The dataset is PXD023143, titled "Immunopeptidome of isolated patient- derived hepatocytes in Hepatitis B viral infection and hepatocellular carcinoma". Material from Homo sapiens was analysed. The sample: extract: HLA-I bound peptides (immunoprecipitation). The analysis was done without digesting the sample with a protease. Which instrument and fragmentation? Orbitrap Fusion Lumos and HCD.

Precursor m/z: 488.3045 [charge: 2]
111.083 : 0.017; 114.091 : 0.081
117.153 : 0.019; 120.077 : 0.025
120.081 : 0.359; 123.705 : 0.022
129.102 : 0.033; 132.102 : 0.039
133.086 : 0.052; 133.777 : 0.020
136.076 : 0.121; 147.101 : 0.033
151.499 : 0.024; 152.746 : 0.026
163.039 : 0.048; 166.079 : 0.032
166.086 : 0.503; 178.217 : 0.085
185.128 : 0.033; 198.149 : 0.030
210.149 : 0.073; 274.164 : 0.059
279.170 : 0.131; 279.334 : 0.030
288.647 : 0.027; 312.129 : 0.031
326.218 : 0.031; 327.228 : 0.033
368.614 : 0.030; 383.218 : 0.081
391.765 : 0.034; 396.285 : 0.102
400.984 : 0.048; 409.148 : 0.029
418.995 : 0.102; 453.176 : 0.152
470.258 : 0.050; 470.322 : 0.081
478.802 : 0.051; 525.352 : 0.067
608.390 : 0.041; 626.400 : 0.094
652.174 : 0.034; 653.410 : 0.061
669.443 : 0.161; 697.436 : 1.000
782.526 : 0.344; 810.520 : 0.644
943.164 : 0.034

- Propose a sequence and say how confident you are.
  ALRALTALF
Confidence: 98%

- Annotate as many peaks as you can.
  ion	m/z
imm. F	120.08
y1	166.09
b2	185.13
y2	279.17
b5	525.35
b6-H2O	608.39
b6	626.40
a7	669.44
b7	697.44
a8	782.53
b8	810.52

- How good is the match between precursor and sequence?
  Referenced to the computed m/z of 488.3029, the error is +3.2 ppm.

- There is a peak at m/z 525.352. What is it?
  The signal at m/z 525.352 is annotated b5: the first 5 residues (ALRAL), charge 1+.

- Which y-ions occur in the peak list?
  y1 and y2.

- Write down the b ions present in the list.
  b2, b5, b6, b7 and b8.